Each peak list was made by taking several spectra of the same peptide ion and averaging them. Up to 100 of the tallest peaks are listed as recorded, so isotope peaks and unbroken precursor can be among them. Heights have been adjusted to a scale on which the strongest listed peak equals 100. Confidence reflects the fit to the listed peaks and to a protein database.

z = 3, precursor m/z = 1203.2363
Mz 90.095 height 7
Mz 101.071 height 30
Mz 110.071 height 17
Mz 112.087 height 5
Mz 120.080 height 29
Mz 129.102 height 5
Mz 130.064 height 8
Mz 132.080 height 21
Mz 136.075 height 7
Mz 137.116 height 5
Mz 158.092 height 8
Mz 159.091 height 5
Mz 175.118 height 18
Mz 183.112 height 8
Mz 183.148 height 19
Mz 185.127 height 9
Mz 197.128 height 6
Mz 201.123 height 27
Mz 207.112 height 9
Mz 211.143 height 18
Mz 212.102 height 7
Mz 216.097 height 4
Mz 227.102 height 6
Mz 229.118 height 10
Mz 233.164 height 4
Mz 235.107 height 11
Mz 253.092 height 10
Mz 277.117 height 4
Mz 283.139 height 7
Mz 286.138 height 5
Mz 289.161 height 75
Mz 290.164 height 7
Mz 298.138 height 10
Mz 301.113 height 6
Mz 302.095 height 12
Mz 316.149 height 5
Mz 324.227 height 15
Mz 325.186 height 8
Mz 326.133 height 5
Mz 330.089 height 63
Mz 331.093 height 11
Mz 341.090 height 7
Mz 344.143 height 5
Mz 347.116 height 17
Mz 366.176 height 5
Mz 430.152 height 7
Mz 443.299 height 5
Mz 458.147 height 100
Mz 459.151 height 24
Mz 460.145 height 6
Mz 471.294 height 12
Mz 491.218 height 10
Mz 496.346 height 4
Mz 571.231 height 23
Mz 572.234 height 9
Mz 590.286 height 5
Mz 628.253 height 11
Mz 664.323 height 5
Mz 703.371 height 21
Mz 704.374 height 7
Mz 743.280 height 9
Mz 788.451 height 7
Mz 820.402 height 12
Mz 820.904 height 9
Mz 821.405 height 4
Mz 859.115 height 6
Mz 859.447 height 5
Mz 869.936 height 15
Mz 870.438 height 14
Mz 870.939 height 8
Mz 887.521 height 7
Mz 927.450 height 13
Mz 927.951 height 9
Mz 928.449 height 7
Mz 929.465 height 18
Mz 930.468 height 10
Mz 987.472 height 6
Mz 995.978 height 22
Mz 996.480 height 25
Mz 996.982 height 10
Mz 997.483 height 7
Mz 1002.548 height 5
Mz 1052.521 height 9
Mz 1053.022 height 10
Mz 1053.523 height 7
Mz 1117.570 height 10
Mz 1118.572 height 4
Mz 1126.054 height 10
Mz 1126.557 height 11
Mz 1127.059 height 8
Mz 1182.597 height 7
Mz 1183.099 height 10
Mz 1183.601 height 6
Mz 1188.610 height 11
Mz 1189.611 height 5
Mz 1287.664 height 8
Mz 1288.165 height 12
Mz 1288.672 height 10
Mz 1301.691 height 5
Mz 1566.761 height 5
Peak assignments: y3 289.161; b2 330.089; b3 458.147; b4 571.231; b5 628.253; b6 743.280; b18++ 995.978; y32-H2O++ 1566.761; a2 302.095; a3 430.152; int LS-H2O 183.112; int PI-CO 183.148; int LS 201.123; int PI 211.143; int NP 212.102; int PE 227.102; int HD 253.092; int ANP 283.139; int LGD 286.138; int LSN[Deamidated]-H2O 298.138; int DAN 301.113; int LSN[Deamidated] 316.149; int PIL 324.227; int NPI 325.186; int IHD 366.176; int PILF 471.294; immonium Q 101.071; immonium H 110.071; immonium R-NH3 112.087; immonium F 120.080; immonium W 159.091; y3 M+1 290.164; b2 M+1 331.093; b3 M+1 459.151; b4 M+1 572.234; b18++ M+1 996.480; b18++ M+2 996.982; b18++ M+3 997.483
Assignment: C[Pyro-carbamidomethyl]WQLGDANPILFIHDVGAGGLSN[Deamidated]AMPELVSDGGRG
Probability correct: 0.45
Other contenders: C[Pyro-carbamidomethyl]WQLGDANPILFIHDVGAGGLSNAMPELVSDGGR[Deamidated]G [0.30]; C[Pyro-carbamidomethyl]WQLGDAN[Deamidated]PILFIHDVGAGGLSNAMPELVSDGGRG [0.10]

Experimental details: The sample was obtained from Escherichia coli. Fragmentation | HCD.